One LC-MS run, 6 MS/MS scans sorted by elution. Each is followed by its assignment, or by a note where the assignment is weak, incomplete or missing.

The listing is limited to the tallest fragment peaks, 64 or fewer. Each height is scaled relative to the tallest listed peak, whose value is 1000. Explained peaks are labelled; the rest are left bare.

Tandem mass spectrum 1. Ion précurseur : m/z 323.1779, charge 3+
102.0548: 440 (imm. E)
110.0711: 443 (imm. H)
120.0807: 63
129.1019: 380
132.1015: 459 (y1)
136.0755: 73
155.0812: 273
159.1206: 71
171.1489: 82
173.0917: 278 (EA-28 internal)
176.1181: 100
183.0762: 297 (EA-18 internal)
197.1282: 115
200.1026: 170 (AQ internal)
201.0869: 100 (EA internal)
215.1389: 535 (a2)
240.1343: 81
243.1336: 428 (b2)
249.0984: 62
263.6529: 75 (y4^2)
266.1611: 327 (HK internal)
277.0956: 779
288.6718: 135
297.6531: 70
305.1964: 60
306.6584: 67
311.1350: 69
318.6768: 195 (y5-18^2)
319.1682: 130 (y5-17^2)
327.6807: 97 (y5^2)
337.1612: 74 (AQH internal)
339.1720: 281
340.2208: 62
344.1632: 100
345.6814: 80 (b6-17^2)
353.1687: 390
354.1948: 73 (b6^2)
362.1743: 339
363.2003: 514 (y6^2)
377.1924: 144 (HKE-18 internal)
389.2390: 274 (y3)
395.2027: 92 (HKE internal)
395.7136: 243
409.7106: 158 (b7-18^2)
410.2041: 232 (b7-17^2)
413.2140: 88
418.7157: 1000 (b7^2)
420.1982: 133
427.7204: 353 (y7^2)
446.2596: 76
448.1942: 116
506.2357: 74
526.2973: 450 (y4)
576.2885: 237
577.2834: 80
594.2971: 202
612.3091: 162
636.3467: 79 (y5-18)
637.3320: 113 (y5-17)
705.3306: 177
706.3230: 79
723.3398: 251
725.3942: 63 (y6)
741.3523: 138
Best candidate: LEAQHKEL
Confidence: 99%
Next best: none
Molecular formula: C42H70N12O14
Calculated monoisotopic mass: 966.5134 Da
Cleavages seen: 7 of 7
Protein: Septin-7 (SEPTIN7, Q16181)

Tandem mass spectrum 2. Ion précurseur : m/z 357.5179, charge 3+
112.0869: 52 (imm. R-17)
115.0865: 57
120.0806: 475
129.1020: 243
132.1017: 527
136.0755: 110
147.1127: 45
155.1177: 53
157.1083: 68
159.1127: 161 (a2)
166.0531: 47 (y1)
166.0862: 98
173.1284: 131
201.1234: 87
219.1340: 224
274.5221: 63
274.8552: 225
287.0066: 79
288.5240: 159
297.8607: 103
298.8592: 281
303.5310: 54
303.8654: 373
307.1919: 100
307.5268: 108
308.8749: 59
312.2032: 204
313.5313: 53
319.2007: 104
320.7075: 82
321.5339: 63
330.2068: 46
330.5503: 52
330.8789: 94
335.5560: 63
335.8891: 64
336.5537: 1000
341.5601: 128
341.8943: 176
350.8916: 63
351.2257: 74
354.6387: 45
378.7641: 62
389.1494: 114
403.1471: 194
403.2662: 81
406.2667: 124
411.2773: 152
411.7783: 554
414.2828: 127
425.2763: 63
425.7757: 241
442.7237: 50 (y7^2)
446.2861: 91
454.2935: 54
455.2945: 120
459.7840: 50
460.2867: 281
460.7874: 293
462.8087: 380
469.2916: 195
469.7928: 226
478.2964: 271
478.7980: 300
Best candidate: SVRQPSLHM(ox)
Confidence: 80%
Next best: none

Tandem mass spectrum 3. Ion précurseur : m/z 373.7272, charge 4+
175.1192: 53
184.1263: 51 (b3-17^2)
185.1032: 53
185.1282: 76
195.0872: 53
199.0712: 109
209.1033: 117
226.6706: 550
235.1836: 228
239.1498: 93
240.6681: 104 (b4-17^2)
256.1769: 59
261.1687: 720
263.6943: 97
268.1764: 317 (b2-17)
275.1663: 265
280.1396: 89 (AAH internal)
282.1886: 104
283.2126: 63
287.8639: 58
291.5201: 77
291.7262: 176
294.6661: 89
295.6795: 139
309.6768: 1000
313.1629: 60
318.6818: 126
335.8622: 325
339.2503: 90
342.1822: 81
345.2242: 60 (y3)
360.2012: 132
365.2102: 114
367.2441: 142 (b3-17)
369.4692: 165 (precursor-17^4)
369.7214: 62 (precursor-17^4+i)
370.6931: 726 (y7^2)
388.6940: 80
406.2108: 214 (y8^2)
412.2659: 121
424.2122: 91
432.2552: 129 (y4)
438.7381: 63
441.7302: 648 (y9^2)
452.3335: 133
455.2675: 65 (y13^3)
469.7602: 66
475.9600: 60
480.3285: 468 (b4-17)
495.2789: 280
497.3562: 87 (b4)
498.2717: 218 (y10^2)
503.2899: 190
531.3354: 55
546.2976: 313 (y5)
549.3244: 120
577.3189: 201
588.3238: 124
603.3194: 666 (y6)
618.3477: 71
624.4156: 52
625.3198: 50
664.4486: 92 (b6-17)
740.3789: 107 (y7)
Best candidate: KRVLIAAHGNSLRG
Confidence: 99%
Next best: none
Molecular formula: C64H114N24O17
Calculated monoisotopic mass: 1490.8794 Da
Cleavages seen: 9 of 13

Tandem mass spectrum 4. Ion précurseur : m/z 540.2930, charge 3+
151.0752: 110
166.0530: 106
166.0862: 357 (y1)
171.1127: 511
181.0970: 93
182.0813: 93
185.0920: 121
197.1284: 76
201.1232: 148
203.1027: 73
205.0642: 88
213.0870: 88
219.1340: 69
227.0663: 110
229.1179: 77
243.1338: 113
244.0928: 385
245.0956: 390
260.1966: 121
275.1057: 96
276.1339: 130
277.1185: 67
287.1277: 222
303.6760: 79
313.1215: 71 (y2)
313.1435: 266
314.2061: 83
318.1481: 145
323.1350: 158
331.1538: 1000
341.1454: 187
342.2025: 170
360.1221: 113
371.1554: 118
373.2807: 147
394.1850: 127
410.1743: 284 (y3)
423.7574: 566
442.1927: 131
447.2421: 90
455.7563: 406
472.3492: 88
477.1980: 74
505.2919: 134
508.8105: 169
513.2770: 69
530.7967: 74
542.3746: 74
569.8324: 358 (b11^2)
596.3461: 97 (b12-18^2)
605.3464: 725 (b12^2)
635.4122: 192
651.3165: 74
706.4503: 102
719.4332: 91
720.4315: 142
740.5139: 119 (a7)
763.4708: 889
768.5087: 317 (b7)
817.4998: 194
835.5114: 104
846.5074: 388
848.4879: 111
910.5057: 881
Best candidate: KRVIISAPSADAPM(ox)F
Confidence: 90%
Next best: none
Molecular formula: C72H119N19O21S
Calculated monoisotopic mass: 1617.8549 Da
Cleavages seen: 5 of 14
Protein: Glyceraldehyde-3-phosphate dehydrogenase (GAPDH, P04406)
Another precursor seems to contribute: AVM(ox)GAYVLLK (2+, m/z 540.81): b2 at 171.11 | y2 at 260.20 | b3 at 318.15 | y3 at 373.28 | y4 at 472.35 | y5 at 635.41 | y6 at 706.45 | y7 at 763.47 | y8 at 910.51

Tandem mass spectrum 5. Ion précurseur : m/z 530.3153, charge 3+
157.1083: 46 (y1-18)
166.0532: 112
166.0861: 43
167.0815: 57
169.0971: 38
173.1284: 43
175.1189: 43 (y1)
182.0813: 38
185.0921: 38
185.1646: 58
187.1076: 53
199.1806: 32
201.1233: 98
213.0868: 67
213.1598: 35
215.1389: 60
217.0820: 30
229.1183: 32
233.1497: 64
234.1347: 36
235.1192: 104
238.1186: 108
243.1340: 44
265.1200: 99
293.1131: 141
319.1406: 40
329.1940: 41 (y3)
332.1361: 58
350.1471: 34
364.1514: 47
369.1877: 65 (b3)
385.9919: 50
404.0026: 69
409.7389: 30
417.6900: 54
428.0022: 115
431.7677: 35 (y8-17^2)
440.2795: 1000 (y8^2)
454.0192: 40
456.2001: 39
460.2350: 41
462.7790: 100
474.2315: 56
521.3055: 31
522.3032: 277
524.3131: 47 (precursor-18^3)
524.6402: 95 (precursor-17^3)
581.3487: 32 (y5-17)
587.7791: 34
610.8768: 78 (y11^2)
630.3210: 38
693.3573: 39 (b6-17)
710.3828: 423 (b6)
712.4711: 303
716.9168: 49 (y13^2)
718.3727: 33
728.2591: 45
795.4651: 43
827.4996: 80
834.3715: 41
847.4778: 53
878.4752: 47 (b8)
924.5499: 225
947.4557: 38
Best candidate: RPDIIDPAILRPGR
Confidence: 25%
Next best: RPDLIDPALLRPGR, 25%; RPDLLDPALLRPGR, 15%; RPDILDPALLRPGR, 15%

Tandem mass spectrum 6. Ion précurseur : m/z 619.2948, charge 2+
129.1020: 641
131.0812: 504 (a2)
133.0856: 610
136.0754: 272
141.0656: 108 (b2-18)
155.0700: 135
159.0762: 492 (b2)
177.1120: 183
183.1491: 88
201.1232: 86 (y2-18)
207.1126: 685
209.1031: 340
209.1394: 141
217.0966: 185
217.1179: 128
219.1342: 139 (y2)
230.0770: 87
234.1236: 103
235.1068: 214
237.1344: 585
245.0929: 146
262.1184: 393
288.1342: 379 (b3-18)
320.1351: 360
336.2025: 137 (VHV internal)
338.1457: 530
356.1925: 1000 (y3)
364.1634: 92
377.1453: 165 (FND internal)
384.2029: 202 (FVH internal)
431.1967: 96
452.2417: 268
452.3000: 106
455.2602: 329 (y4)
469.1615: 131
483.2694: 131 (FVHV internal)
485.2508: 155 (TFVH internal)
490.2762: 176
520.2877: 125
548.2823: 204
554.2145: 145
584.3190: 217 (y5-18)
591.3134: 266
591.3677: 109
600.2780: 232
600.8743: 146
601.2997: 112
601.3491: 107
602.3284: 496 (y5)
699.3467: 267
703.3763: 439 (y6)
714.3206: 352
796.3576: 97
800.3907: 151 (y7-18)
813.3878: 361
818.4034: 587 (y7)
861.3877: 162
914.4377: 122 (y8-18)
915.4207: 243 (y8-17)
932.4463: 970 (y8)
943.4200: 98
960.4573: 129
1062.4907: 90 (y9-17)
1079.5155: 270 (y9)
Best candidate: ASFNDTFVHVT
Confidence: 99%
Next best: none
Molecular formula: C56H80N14O18
Calculated monoisotopic mass: 1236.5775 Da
Cleavages seen: 8 of 10
Protein: Small ribosomal subunit protein uS11 (RPS14, P62263)

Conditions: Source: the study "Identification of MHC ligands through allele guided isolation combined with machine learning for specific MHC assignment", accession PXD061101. The specimen is from Homo sapiens. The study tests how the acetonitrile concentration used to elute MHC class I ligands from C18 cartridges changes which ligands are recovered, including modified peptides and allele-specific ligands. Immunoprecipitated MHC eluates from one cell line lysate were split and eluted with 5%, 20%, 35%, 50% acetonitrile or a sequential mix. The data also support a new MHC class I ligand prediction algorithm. Sample details: strain: LP-1; material: cell line MHC class I immunopeptides; extract: sequential acetonitrile elution (mix). A protease was not used on the sample before the peptides were measured. Recorded with HCD fragmentation (instrument: Q Exactive).